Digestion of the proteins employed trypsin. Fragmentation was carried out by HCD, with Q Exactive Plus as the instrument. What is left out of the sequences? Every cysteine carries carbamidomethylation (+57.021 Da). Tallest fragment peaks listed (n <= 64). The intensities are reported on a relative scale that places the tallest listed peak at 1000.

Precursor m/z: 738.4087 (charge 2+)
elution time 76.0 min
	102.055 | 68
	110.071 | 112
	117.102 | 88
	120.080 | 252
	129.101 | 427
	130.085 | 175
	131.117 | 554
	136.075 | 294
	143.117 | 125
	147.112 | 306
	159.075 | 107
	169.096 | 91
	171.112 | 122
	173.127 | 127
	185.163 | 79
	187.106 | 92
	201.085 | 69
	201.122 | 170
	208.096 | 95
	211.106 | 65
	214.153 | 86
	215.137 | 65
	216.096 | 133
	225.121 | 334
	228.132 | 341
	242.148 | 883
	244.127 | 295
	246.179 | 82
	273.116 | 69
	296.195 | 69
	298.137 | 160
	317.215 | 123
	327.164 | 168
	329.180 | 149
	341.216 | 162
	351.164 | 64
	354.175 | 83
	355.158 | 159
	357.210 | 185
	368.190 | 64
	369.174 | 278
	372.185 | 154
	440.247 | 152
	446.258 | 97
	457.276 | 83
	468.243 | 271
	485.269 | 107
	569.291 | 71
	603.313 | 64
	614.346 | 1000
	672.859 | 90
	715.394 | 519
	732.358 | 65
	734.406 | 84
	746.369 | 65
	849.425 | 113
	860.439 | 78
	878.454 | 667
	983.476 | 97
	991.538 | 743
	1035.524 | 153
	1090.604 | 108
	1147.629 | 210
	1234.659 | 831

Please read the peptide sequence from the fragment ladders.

The precursor sits at m/z 738.4087 with charge 2+, so the neutral mass is 1474.803 Da.

We read the y series from the C-terminus, starting from water plus a proton (19.018):
y1 147.112: +128.094 = K
y2 246.179: +99.067 = V
y3 317.215: +71.036 = A
y4 446.258: +129.043 = E
y6 614.346: +168.088 = perhaps A + P (order unknown)
y7 715.394: +101.048 = T
y8 878.454: +163.060 = Y
y9 991.538: +113.084 = L/I
y10 1090.604: +99.066 = V
y11 1147.629: +57.025 = G
y12 1234.659: +87.030 = S
From the last y ion to the whole peptide (MH+): 241.15 = perhaps L/I + Q (order unknown)

b ladder as read from the N-terminus, with a proton (1.007) as the base:
b2 242.148: +241.141 = perhaps L/I + Q (order unknown)
b3 329.180: +87.032 = S
b 485.269: +156.089 = perhaps R, or G + V (order unknown)

Partial sequence: {241.141}SGVLYT{168.088}EAVK. Any L could be I.

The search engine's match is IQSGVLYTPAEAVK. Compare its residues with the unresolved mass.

IQ weighs 241.143, for the gap of 241.141.
PA weighs 168.090, for the gap of 168.088.
Whole peptide: calculated 1474.803 Da, measured 1474.803.

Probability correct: 99%
Fragment annotation: 614.346: y6, 242.148: b2, 1234.659: y12, 991.538: y9, 878.454: y8, 715.394: y7, 129.101: y1-H2O, 225.121: b2-NH3, 147.112: y1, 244.127: int SGV, 136.075: Y immonium, 369.174: b4-NH3, 468.243: b5-NH3, 1147.629: y11, 357.210: int SGVL, 130.085: y1-NH3, 298.137: int PAE, 372.185: int QSGV, 329.180: b3, 216.096: int QS, 143.117: int AV-CO, 317.215: y3, 171.112: int AV, 1090.604: y10, 485.269: b5, 446.258: y4, 169.096: int PA, 672.859: y13-H2O++, 214.153: a2, 457.276: a5, 246.179: y2, 860.439: y8-H2O, 201.085: int AE, 273.116: int QSG, 102.055: E immonium, 368.190: b4-H2O